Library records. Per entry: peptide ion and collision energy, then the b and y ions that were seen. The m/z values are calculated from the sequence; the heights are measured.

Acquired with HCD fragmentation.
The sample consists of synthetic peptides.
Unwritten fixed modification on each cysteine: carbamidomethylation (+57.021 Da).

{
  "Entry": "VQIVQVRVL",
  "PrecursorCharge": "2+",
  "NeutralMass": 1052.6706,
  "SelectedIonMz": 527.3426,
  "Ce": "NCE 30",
  "mz": [826.551, 228.134, 713.467, 614.398, 341.218, 486.340, 387.271, 954.609, 440.287, 231.170, 357.237, 477.808, 568.345, 823.515, 307.703],
  "intensity": [100, 86, 55, 31, 21, 12, 8, 4, 3, 2, 2, 2, 2, 2, 1],
  "annotation": ["y_7", "b_2", "y_6", "y_5", "b_3", "y_4", "y_3", "y_8", "b_4", "y_2", "y_6++", "y_8++", "b_5", "b_7", "y_5++"]
}

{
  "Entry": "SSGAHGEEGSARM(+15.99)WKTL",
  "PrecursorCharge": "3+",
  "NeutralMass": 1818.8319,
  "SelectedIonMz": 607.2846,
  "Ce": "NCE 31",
  "mz": [794.352, 233.150, 440.189, 690.832, 759.362, 730.305, 232.093, 637.265, 132.102, 175.071, 303.130, 497.210, 533.279, 563.747, 597.800, 755.295, 823.391, 626.253],
  "intensity": [100, 79, 37, 37, 32, 26, 16, 16, 11, 11, 11, 11, 11, 11, 11, 11, 11, 5],
  "annotation": ["b_15++", "y_2", "b_5", "y_12++", "y_13++", "b_14++", "b_3", "b_13++", "y_1", "b_2", "b_4", "b_6", "y_9++", "b_12++", "y_10++", "b_8", "y_15++", "b_7"]
}

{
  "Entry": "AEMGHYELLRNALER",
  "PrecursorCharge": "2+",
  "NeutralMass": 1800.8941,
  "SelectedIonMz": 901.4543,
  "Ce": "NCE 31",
  "mz": [801.414, 175.119, 526.208, 818.314, 1627.790, 707.383, 814.398, 602.326, 689.271, 735.894, 693.335, 931.398, 984.595, 201.087, 638.854, 749.877, 488.283, 492.801, 1200.583, 304.162, 417.246, 657.817, 1044.482, 1498.747, 758.427, 865.936, 1113.637, 1276.701, 1314.626, 1470.781, 389.149],
  "intensity": [100, 67, 19, 17, 16, 14, 13, 12, 11, 11, 10, 8, 8, 7, 7, 7, 5, 5, 5, 4, 4, 3, 3, 3, 2, 2, 2, 2, 2, 2, 1],
  "annotation": ["y_13++", "y_1", "b_5", "b_7", "b_14", "y_11++", "b_14++", "y_5", "b_6", "y_12++", "b_12++", "b_8", "y_8", "b_2", "y_10++", "b_13++", "y_4", "y_8++", "b_10", "y_2", "y_3", "b_11++", "b_9", "b_13", "y_6", "y_14++", "y_9", "y_10", "b_11", "y_12", "b_4"]
}

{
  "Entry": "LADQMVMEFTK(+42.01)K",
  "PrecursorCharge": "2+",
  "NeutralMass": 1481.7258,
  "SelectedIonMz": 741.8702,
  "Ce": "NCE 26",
  "mz": [825.417, 924.486, 1055.526, 1298.612, 694.377, 565.334, 185.128, 559.254, 300.155, 418.266, 428.214, 1183.585, 317.218, 658.323, 1369.649, 147.113, 649.810, 789.363, 918.406, 1065.474, 685.328],
  "intensity": [100, 88, 60, 31, 29, 25, 24, 19, 16, 16, 16, 13, 12, 11, 9, 8, 4, 4, 4, 3, 2],
  "annotation": ["y_6", "y_7", "y_8", "y_10", "y_5", "y_4", "b_2", "b_5", "b_3", "y_3", "b_4", "y_9", "y_2", "b_6", "y_11", "y_1", "y_10++", "b_7", "b_8", "b_9", "y_11++"]
}

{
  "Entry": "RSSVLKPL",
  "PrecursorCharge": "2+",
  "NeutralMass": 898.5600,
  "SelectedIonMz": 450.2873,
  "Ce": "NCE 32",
  "mz": [229.155, 671.420, 543.325, 384.740, 430.241, 357.250, 331.172],
  "intensity": [100, 91, 23, 14, 8, 3, 1],
  "annotation": ["y_2", "b_6", "b_5", "b_7++", "b_4", "y_3", "b_3"]
}

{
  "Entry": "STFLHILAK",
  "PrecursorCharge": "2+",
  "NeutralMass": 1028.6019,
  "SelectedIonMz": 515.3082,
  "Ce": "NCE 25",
  "mz": [421.268, 841.529, 581.377, 694.461, 189.087, 471.792, 883.504, 218.150, 812.466, 147.113, 336.155, 444.318, 331.234, 699.382, 586.298, 449.239, 291.192, 347.734, 942.577],
  "intensity": [100, 78, 57, 53, 35, 30, 24, 21, 20, 19, 19, 18, 15, 15, 13, 6, 4, 3, 1],
  "annotation": ["y_7++", "y_7", "y_5", "y_6", "b_2", "y_8++", "b_8", "y_2", "b_7", "y_1", "b_3", "y_4", "y_3", "b_6", "b_5", "b_4", "y_5++", "y_6++", "y_8"]
}

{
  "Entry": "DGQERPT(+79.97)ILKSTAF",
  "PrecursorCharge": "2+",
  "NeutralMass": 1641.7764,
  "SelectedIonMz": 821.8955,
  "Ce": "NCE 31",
  "mz": [1090.493, 553.298, 764.382, 586.258, 237.123, 1218.588, 653.314, 166.086, 666.382, 425.203, 977.409, 779.466, 301.114],
  "intensity": [100, 52, 51, 41, 29, 27, 24, 17, 16, 15, 15, 14, 7],
  "annotation": ["b_9", "y_5", "y_13++", "b_5", "y_2", "b_10", "b_11++", "y_1", "y_6", "y_4", "b_8", "y_7", "b_3"]
}

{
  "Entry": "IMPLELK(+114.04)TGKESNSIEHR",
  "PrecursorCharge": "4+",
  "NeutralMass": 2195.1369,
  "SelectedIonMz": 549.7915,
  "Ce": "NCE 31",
  "mz": [651.345, 871.445, 441.220, 806.924, 927.987, 750.382, 312.178, 629.313, 245.132, 641.337, 842.411, 554.305, 175.119, 578.789, 618.994, 695.025, 755.379, 971.454, 549.305, 581.299, 321.172, 538.285, 342.185, 486.231, 500.590, 1257.618, 156.593],
  "intensity": [100, 34, 25, 18, 18, 17, 15, 14, 12, 9, 9, 8, 7, 7, 7, 6, 6, 6, 5, 4, 3, 3, 2, 2, 2, 2, 1],
  "annotation": ["y_16+++", "y_14++", "y_3", "y_13++", "y_15++", "y_12++", "y_2", "y_11++", "b_2", "y_5", "y_7", "y_4", "y_1", "y_10++", "y_15+++", "y_17+++", "y_6", "y_8", "b_9++", "y_14+++", "y_5++", "y_13+++", "b_3", "y_8++", "y_12+++", "y_11", "y_2++"]
}

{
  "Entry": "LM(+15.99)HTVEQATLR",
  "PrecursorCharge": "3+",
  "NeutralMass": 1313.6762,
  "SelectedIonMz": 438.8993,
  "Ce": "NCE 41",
  "mz": [175.119, 460.288, 389.251, 288.203, 398.186, 588.346, 499.233, 717.389, 261.127],
  "intensity": [100, 51, 46, 29, 18, 14, 11, 8, 5],
  "annotation": ["y_1", "y_4", "y_3", "y_2", "b_3", "y_5", "b_4", "y_6", "b_2"]
}

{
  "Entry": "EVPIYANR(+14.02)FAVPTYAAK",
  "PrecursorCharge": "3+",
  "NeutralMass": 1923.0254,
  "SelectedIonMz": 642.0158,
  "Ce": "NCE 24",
  "mz": [848.464, 743.396, 661.864, 799.938, 229.118, 650.351, 626.346],
  "intensity": [100, 63, 16, 13, 11, 11, 5],
  "annotation": ["y_15++", "y_13++", "y_12++", "y_14++", "b_2", "y_6", "y_11++"]
}

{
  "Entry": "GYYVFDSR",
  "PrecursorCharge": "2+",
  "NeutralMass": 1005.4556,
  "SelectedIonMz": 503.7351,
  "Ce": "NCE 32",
  "mz": [262.151, 524.246, 786.378, 623.315, 384.155, 221.092, 377.178, 175.119, 483.224],
  "intensity": [100, 97, 89, 84, 29, 24, 14, 9, 2],
  "annotation": ["y_2", "y_4", "y_6", "y_5", "b_3", "b_2", "y_3", "y_1", "b_4"]
}

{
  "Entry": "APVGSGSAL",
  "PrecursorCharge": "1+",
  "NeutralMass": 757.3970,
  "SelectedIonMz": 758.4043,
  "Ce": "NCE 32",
  "mz": [169.097, 687.367, 627.310, 491.246, 556.273, 325.187, 412.219, 268.166, 469.241, 590.314, 203.139, 434.225, 290.171, 347.193, 132.102],
  "intensity": [100, 99, 80, 77, 77, 71, 53, 44, 44, 19, 18, 13, 12, 7, 5],
  "annotation": ["b_2", "y_8", "b_8", "y_6", "b_7", "b_4", "b_5", "b_3", "b_6", "y_7", "y_2", "y_5", "y_3", "y_4", "y_1"]
}